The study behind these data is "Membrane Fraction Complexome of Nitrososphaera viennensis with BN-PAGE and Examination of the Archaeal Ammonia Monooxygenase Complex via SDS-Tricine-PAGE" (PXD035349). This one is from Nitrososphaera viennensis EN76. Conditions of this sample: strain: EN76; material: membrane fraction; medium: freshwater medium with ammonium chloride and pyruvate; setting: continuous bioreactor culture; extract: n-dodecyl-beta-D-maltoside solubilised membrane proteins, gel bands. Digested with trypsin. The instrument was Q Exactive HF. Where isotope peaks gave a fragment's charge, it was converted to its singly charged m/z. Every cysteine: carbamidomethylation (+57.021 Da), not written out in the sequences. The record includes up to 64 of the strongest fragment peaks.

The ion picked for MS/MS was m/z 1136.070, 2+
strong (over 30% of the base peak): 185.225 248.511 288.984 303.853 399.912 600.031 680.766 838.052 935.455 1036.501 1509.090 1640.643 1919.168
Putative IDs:
  LKDM(ox)DIQYIVTPVSGGAYER (confidence 60%)
Observed mass: 2270.125 Da
Peak assignments:
- 935.455: y9
- 1036.501: y10